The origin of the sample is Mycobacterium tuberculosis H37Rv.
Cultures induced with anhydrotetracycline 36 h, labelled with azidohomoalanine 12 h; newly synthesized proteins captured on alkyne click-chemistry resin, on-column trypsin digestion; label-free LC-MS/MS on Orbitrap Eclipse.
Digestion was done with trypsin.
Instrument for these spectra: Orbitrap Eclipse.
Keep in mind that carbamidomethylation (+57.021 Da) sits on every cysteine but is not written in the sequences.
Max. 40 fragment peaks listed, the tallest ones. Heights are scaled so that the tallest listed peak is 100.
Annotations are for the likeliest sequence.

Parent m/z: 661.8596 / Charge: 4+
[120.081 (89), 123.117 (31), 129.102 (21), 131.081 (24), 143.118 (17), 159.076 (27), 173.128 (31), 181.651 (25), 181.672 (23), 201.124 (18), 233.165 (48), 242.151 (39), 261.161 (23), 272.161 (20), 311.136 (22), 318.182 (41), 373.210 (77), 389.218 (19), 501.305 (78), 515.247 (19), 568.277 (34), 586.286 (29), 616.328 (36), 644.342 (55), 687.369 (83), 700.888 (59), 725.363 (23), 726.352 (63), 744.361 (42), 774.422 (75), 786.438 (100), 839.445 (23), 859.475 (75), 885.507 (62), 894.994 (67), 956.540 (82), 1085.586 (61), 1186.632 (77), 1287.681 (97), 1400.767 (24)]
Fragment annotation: 373.210: y3+ +PEK; 501.305: y4+ +K; 616.328: y5+ +D; 687.369: y6+ +A; 786.438: y7+ +V; 885.507: y8+ +V; 956.540: y9+ +A; 1085.586: y10+ +E; 1186.632: y11+ +T; 1287.681: y12+ +T; 644.342: y12++; 1400.767: y13+ +L; 700.888: y13++; 774.422: y14++ +F; 859.475: y16++ +GL; 894.994: y17++ +A; 159.076: b2+ +SA; 272.161: b3+ +L; 129.102: y1-H2O+; 242.151: y4-H2O++; 568.277: b6-NH3+; 725.363: b8-H2O+; 131.081: a2+; 173.128: SI-CO internal; 201.124: SI internal; 233.165: LF-CO internal; 261.161: LF internal; 318.182: GLF internal; 389.218: AGLF internal; 120.081: imm. F
Potential peptides:
1. SALQNAASIAGLFLTTEAVVADKPEK (99%)
Modified residues: none
Molecular formula: C117H194N30O39
Precursor error: -1.0 ppm
Intensity explained: 84%
Bond coverage: 16 of 25
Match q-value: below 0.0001
From protein: Chaperonin GroEL 2 (groEL2, P9WPE7)
Protein positions: 499-524
Organism: Mycobacterium tuberculosis
Precursor neutral mass: 2643.409 Da
Stretches of unproven order: S1-A2, Q4-I9, G11-L12, P24-K26